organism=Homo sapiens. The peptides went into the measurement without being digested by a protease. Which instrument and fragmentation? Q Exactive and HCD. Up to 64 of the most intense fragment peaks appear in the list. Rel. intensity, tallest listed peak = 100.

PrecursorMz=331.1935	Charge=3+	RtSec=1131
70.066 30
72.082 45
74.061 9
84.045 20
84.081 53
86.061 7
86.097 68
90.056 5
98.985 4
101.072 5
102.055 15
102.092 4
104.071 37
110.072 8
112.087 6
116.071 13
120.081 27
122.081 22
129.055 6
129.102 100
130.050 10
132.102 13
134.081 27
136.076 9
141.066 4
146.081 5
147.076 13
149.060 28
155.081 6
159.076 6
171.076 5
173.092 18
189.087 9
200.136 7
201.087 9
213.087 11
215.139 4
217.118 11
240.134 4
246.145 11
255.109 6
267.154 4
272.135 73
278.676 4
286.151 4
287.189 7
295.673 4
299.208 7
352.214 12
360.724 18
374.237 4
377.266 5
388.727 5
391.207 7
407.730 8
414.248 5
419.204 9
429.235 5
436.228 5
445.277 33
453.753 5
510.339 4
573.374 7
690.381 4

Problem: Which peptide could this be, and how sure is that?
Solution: RDFKAKVQ 99%

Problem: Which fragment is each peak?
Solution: 72.082 (immonium V); 84.045 (immonium Q-NH3); 84.081 (immonium K-NH3); 101.072 (immonium Q); 112.087 (immonium R-NH3); 120.081 (immonium F); 130.050 (y1-NH3); 147.076 (y1); 246.145 (y2); 255.109 (b2-NH3); 272.135 (b2); 278.676 (y5-NH3^2); 287.189 (y5^2); 299.208 (int(AKV)); 352.214 (y6-NH3^2); 360.724 (y6^2); 374.237 (y3); 391.207 (a3); 414.248 (b7-H2O^2); 419.204 (b3); 445.277 (y4); 573.374 (y5)